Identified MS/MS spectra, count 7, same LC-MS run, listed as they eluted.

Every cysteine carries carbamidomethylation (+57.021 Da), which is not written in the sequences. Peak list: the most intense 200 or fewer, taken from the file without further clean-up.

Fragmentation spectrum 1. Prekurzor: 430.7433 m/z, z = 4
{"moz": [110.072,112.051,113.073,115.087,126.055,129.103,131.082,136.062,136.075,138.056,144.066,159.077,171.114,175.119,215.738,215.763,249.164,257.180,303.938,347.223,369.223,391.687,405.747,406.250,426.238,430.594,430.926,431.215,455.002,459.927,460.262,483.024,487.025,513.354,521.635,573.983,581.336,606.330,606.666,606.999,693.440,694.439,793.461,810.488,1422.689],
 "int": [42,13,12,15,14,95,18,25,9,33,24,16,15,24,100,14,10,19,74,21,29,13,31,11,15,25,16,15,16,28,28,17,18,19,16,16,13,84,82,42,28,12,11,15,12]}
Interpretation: GTALHSSQKPAEPIKR
Match confidence: good
Modified residues: none; Theoretical neutral mass: 1718.9428 Da; Share of listed intensity explained: 23%; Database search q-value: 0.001
Annotated peaks:
- 110.072: H immonium
- 131.082: a2
- 159.077: b2
- 175.119: y1
- 257.180: y4++
- 405.747: y7++
- 406.250: y7++ M+1
- 426.238: prec-H2O++++
- 459.927: y12+++
- 460.262: y12+++ M+1
- 513.354: y4
- 793.461: y7-NH3
- 810.488: y7

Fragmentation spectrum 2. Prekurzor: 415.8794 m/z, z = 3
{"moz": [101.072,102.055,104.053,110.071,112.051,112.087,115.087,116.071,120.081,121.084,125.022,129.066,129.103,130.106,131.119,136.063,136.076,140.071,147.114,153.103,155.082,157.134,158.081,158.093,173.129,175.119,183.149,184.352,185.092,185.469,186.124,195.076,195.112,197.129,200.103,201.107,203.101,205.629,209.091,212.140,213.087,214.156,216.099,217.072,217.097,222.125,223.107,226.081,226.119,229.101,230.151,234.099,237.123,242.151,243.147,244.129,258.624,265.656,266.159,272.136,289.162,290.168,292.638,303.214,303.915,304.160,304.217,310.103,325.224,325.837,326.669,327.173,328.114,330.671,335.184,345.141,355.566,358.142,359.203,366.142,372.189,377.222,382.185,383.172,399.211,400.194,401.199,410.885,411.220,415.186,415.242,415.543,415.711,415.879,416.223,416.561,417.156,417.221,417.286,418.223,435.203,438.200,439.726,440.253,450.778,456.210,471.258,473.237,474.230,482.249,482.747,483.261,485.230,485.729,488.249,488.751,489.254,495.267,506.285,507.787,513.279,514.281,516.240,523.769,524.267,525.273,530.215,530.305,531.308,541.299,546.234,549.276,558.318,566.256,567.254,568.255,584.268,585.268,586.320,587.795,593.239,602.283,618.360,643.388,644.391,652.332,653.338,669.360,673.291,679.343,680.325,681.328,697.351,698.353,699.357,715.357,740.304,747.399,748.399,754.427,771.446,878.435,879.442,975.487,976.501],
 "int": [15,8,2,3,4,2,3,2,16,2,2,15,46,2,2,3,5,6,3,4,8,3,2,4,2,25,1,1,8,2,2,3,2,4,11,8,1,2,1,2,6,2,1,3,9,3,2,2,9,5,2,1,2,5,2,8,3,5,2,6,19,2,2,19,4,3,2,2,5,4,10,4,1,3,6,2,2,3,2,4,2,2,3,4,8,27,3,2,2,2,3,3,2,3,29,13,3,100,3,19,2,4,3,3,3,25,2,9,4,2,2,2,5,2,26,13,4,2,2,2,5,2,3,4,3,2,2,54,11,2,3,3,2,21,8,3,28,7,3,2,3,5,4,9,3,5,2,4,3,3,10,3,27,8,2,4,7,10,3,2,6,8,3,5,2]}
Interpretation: AGAAPMETVDKR
Match confidence: firm
Modified residues: none; Theoretical neutral mass: 1244.6183 Da; Share of listed intensity explained: 19%; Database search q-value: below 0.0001
Annotated peaks:
- 101.072: a2
- 102.055: E immonium
- 104.053: M immonium
- 112.087: R-NH3 immonium
- 129.066: b2
- 158.093: y1-NH3
- 175.119: y1
- 200.103: b3
- 303.214: y2
- 304.217: y2 M+1
- 358.142: PME internal
- 415.879: prec+++
- 439.726: y7++
- 488.249: y8++
- 488.751: y8++ M+1
- 489.254: y8++ M+2
- 523.769: y9++
- 524.267: y9++ M+1
- 587.795: y11++
- 618.360: y5
- 673.291: PMETVD internal
- 747.399: y6
- 748.399: y6 M+1
- 878.435: y7
- 879.442: y7 M+1
- 975.487: y8

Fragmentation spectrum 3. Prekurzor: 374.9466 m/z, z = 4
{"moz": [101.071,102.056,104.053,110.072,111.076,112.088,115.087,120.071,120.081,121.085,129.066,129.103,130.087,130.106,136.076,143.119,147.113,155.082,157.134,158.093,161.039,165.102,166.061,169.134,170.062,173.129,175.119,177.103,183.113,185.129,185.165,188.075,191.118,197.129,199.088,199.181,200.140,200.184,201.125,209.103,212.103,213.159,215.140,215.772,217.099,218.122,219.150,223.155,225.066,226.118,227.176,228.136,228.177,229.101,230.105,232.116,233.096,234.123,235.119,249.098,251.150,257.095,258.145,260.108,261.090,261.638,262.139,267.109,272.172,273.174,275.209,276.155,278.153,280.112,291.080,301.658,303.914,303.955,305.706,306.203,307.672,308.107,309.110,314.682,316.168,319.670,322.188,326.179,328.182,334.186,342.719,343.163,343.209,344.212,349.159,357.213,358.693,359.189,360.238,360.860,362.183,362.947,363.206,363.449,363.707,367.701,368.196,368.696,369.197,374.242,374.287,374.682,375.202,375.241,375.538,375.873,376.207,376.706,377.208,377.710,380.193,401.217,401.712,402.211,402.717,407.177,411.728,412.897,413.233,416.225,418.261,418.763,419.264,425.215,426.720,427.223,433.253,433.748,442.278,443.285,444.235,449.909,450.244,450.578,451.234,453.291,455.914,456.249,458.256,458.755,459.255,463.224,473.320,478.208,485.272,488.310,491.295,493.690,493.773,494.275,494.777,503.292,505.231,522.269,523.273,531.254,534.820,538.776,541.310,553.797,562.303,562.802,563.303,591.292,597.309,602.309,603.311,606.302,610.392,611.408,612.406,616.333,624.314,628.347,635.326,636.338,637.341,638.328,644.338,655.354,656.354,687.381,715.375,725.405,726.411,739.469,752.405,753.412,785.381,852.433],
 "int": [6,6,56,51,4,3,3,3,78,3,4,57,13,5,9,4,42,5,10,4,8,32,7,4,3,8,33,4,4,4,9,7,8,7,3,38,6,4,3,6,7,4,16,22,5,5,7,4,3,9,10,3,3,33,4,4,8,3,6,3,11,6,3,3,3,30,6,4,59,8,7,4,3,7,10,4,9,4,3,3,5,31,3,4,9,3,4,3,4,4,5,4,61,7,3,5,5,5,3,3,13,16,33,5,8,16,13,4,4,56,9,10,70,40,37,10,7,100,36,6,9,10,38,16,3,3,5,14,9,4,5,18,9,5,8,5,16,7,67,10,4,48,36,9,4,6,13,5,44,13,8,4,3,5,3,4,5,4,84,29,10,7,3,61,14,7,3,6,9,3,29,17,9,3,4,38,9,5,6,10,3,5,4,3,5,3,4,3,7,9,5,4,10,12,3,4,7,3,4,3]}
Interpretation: MELHALSTGREPR
Match confidence: firm
Modified residues: none; Theoretical neutral mass: 1495.7565 Da; Share of listed intensity explained: 25%; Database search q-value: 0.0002
Annotated peaks:
- 102.056: E immonium
- 104.053: M immonium
- 110.072: H immonium
- 111.076: H immonium M+1
- 112.088: R-NH3 immonium
- 158.093: y1-NH3
- 175.119: y1
- 233.096: a2
- 261.090: b2
- 272.172: y2
- 273.174: y2 M+1
- 307.672: y5++
- 322.188: LHA internal
- 362.183: ELH-H2O internal
- 380.193: ELH internal
- 401.217: y3
- 401.712: y7++
- 402.211: STGR internal
- 412.897: y11+++
- 413.233: y11+++ M+1
- 451.234: ELHA internal
- 455.914: y12+++
- 456.249: y12+++ M+1
- 458.256: y8++
- 458.755: y8++ M+1
- 459.255: y8++ M+2
- 493.773: y9++
- 494.275: y9++ M+1
- 494.777: y9++ M+2
- 562.303: y10++
- 562.802: y10++ M+1
- 563.303: y10++ M+2
- 597.309: y5-NH3

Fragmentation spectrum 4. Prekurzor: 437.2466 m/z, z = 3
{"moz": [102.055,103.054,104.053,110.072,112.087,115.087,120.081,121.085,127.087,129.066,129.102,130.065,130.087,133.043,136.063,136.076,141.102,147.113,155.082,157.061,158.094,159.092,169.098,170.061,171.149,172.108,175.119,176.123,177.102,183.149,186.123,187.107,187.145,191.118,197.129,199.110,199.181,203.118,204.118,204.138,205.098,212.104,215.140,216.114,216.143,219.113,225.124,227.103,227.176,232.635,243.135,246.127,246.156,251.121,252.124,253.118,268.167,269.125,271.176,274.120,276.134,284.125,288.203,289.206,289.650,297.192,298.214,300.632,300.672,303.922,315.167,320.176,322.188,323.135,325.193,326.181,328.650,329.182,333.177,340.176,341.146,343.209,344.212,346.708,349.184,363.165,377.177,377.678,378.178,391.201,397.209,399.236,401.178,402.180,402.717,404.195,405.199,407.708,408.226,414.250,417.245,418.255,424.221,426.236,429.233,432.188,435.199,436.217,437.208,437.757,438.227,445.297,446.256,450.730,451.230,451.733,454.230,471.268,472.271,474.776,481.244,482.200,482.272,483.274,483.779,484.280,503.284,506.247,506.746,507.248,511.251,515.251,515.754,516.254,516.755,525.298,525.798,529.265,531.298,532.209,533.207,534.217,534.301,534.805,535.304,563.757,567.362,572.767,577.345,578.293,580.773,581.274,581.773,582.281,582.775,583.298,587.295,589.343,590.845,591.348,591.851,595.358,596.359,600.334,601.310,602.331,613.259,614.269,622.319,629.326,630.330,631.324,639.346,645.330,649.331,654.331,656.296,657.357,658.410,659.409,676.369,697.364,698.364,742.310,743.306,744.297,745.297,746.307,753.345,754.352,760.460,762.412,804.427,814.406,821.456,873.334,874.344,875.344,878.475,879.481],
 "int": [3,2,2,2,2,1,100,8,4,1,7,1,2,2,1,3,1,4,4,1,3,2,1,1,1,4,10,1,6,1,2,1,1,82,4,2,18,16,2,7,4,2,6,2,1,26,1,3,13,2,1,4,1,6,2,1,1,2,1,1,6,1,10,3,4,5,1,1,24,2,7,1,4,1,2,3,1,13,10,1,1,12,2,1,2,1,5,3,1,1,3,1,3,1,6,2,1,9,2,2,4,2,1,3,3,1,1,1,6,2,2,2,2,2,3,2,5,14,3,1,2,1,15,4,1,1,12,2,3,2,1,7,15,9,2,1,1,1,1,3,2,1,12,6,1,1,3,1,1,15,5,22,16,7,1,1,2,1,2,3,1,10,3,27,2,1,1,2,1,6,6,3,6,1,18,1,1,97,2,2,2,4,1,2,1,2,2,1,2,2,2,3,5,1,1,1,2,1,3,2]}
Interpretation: ELTRLPEGAPAR
Match confidence: good
Modified residues: none; Theoretical neutral mass: 1308.7150 Da; Share of listed intensity explained: 14%; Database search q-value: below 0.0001
Annotated peaks:
- 102.055: a1
- 112.087: R-NH3 immonium
- 158.094: y1-NH3
- 172.108: y3++
- 175.119: y1
- 176.123: y1 M+1
- 215.140: a2
- 216.143: a2 M+1
- 225.124: b2-H2O
- 243.135: b2
- 246.156: y2
- 326.181: y3-NH3
- 340.176: y7-H2O++
- 343.209: y3
- 344.212: y3 M+1
- 346.708: b6-H2O++
- 349.184: y7++
- 414.250: y4
- 471.268: y5
- 472.271: y5 M+1
- 474.776: y9-H2O++
- 482.272: b4-H2O
- 483.274: b4-H2O M+1
- 484.280: b4-H2O M+2
- 525.298: y10-H2O++
- 525.798: y10-H2O++ M+1
- 534.301: y10++
- 534.805: y10++ M+1
- 535.304: y10++ M+2
- 590.845: y11++
- 595.358: b5-H2O
- 596.359: b5-H2O M+1
- 697.364: y7
- 698.364: y7 M+1
- 821.456: b7-H2O
- 878.475: b8-H2O
- 879.481: b8-H2O M+1
Likely co-fragmented peptide: AFGPGIEGK (2+, m/z 438.24): y1 147.113, b2 219.113, b3 276.134, y3 333.177, y5 503.284, y6 600.334, y7 657.357, y8 804.427

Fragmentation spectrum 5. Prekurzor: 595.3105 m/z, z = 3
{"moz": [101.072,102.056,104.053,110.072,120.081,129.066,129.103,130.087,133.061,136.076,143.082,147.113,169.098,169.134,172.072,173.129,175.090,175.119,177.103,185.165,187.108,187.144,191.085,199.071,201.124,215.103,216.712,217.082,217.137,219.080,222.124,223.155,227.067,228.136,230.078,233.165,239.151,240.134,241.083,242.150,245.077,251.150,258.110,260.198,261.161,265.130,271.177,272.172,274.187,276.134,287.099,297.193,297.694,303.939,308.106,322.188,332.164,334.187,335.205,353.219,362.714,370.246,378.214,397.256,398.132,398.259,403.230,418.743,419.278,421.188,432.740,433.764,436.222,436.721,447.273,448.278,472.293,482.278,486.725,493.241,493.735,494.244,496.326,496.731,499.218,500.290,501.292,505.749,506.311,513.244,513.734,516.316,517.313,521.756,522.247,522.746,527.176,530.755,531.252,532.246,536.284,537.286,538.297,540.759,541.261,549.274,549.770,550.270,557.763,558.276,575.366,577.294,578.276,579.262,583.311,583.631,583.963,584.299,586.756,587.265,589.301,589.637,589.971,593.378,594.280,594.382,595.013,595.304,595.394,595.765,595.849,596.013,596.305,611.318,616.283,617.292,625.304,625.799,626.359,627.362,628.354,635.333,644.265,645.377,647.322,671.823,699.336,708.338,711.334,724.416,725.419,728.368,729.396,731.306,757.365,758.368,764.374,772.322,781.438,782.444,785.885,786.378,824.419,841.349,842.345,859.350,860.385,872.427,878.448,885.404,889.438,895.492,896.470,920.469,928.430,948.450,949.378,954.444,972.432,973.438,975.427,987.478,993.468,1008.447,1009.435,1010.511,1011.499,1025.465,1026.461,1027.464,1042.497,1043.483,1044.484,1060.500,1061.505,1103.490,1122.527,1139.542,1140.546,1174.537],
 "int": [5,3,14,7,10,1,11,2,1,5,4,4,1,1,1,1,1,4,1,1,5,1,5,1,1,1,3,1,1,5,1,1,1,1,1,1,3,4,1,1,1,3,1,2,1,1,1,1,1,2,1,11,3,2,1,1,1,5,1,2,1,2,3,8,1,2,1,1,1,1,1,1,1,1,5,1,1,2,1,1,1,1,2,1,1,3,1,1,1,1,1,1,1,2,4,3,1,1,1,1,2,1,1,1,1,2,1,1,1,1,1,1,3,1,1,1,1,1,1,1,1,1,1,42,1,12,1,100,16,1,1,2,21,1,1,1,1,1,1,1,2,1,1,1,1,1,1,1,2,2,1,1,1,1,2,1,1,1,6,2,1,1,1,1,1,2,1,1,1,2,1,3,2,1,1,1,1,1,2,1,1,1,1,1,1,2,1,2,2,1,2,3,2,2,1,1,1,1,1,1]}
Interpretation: QKLFQEDNGMPVHLK
Match confidence: firm
Modified residues: none; Theoretical neutral mass: 1782.9087 Da; Share of listed intensity explained: 45%; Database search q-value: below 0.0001
Annotated peaks:
- 101.072: a1
- 102.056: E immonium
- 104.053: M immonium
- 110.072: H immonium
- 120.081: F immonium
- 129.103: y1-H2O
- 130.087: y1-NH3
- 147.113: y1
- 172.072: NG internal
- 217.082: ED-CO internal
- 223.155: HL-CO internal
- 227.067: ED-H2O internal
- 230.078: DN internal
- 233.165: LF-CO internal
- 239.151: b2-H2O
- 240.134: b2-NH3
- 245.077: ED internal
- 251.150: HL internal
- 258.110: QE internal
- 260.198: y2
- 261.161: LF internal
- 276.134: FQ internal
- 287.099: DNG internal
- 297.193: y5++
- 297.694: y5++ M+1
- 334.187: PVH internal
- 353.219: b3-NH3
- 362.714: y6++
- 370.246: b3
- 397.256: y3
- 398.259: y3 M+1
- 436.222: b7-H2O++
- 436.721: b7-H2O++ M+1
- 447.273: PVHL internal
- 448.278: PVHL internal M+1
- 493.241: b8-H2O++
- 493.735: b8-NH3++
- 496.326: y4
- 500.290: b4-NH3
- 501.292: b4-NH3 M+1
- 517.313: b4
- 521.756: b9-H2O++
- 522.247: b9-NH3++
- 522.746: b9-NH3++ M+1
- 530.755: b9++
- 531.252: b9++ M+1
- 587.265: b10-H2O++
- 589.301: prec-H2O+++
- 589.637: prec-H2O+++ M+1
- 589.971: prec-H2O+++ M+2
- 593.378: y5
- 594.382: y5 M+1
- 625.304: y11-H2O++
- 625.799: y11-NH3++
- 627.362: b5-H2O
- 628.354: b5-NH3
- 645.377: b5
- 699.336: y12-NH3++
- 724.416: y6
- 725.419: y6 M+1
- 764.374: y13++
- 781.438: y7
- 782.444: y7 M+1
- 872.427: b7-NH3
- 878.448: y8-NH3
- 889.438: b7
- 895.492: y8
- 1010.511: y9
- 1042.497: b9-H2O
- 1043.483: b9-NH3
- 1044.484: b9-NH3 M+1
- 1060.500: b9
- 1061.505: b9 M+1
- 1122.527: y10-NH3
- 1139.542: y10
- 1140.546: y10 M+1
- 1174.537: b10-NH3

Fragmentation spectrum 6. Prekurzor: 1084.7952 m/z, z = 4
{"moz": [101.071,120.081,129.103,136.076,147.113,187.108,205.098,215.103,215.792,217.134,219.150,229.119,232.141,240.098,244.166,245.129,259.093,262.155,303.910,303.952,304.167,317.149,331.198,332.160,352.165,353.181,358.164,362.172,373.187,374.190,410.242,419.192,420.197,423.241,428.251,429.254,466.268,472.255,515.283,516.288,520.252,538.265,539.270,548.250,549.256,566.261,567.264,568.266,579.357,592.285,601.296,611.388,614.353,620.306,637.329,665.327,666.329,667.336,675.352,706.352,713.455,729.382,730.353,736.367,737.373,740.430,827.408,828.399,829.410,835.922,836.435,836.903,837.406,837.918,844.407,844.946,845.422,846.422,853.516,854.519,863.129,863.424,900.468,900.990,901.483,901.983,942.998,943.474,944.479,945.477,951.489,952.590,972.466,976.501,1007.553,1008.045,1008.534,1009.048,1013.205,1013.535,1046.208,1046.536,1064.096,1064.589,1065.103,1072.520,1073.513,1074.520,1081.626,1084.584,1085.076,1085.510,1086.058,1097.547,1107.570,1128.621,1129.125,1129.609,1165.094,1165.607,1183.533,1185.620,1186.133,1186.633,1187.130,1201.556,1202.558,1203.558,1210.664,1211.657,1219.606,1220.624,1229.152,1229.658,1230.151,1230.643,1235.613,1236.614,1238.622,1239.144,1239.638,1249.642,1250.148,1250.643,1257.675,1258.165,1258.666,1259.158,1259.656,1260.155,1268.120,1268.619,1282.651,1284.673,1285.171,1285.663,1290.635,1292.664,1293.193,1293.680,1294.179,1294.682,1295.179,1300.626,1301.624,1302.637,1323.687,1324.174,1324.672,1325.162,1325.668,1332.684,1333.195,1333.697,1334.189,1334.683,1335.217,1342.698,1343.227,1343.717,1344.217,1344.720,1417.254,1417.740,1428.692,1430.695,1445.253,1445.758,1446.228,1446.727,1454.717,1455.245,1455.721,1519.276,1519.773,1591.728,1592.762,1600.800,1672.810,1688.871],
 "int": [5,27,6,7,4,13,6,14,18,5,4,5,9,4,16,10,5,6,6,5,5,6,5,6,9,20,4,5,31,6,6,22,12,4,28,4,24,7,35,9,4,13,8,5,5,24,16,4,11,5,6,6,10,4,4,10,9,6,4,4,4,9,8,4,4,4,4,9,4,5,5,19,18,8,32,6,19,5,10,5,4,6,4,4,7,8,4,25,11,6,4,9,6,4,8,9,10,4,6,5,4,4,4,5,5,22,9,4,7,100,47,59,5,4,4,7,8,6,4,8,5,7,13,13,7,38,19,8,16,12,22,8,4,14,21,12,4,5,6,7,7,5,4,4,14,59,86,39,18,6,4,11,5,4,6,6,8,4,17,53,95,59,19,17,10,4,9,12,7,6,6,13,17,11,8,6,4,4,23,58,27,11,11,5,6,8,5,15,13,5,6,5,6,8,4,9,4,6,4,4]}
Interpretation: AKVVNVEIVEEPMSYIGGGKIDFSTPFQVEEVDDVSPSPK
Match confidence: firm
Modified residues: none; Theoretical neutral mass: 4335.1508 Da; Share of listed intensity explained: 29%; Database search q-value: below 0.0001
Annotated peaks:
- 101.071: Q immonium
- 120.081: F immonium
- 129.103: y1-H2O
- 136.076: Y immonium
- 147.113: y1
- 244.166: y2
- 331.198: y3
- 373.187: PFQ internal
- 374.190: PFQ internal M+1
- 410.242: y4-H2O
- 428.251: y4
- 429.254: y4 M+1
- 472.255: PFQV internal
- 515.283: y5
- 516.288: y5 M+1
- 592.285: y11-H2O++
- 601.296: PFQVE internal
- 611.388: b6
- 614.353: y6
- 729.382: y7
- 740.430: b7
- 828.399: y15-NH3++
- 835.922: b15-H2O++
- 836.903: y15++
- 837.406: y15++ M+1
- 844.407: y8
- 853.516: b8
- 854.519: b8 M+1
- 901.483: b16++
- 901.983: b16++ M+1
- 943.474: y9
- 944.479: y9 M+1
- 945.477: y9 M+2
- 952.590: b9
- 1064.589: b10-NH3
- 1072.520: y10
- 1081.626: b10
- 1165.094: b22++
- 1183.533: y11-H2O
- 1201.556: y11
- 1202.558: y11 M+1
- 1203.558: y11 M+2
- 1210.664: b11
- 1211.657: b11 M+1
- 1268.120: y24++
- 1268.619: y24++ M+1
- 1300.626: y12
- 1301.624: y12 M+1
- 1302.637: y12 M+2
- 1323.687: b25-H2O++
- 1332.684: b25++
- 1333.195: b25++ M+1
- 1333.697: b25++ M+2
- 1334.189: b25++ M+3
- 1428.692: y13
- 1445.758: b27-H2O++
- 1446.228: b27-NH3++
- 1446.727: b27-NH3++ M+1
- 1672.810: y15
- 1688.871: b15
Likely co-fragmented peptide: DVFGFVAGSDQLNVISCQGLSQGRPGISLVK (3+, m/z 1083.56): b2 215.103, b3 362.172, b4 419.192, b5 566.261, b6 665.327, y7 713.455, b7 736.367

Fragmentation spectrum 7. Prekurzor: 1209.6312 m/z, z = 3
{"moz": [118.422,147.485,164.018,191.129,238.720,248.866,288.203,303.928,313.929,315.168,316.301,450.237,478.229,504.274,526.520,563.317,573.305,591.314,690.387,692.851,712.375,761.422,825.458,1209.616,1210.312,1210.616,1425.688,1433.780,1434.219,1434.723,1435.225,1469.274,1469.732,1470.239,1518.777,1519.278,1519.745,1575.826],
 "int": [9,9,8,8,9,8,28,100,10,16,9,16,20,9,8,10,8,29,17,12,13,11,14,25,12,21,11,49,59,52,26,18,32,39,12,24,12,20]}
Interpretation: SGVAYIVAPSGSTADKVVIEACDELGIVLAHTDLR
Match confidence: good
Modified residues: only the fixed ones; Theoretical neutral mass: 3625.8662 Da; Share of listed intensity explained: 37%; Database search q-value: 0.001
Annotated peaks:
- 288.203: y2
- 315.168: b4
- 450.237: a5
- 478.229: b5
- 504.274: y4
- 563.317: a6
- 573.305: b6-H2O
- 591.314: b6
- 690.387: b7
- 712.375: y6
- 761.422: b8
- 825.458: y7
- 1433.780: y13-H2O
- 1469.274: y28++
- 1518.777: y29++
- 1519.278: y29++ M+1

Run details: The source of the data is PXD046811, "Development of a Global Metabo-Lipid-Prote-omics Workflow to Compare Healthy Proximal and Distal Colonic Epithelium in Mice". The sample under study is from Mus musculus. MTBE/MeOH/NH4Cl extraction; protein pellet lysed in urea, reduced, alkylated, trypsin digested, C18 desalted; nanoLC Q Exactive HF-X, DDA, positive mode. Sample conditions: genotype: wild type; health: healthy. Peptides were generated by digestion with trypsin. Acquisition: HCD on Q Exactive HF-X.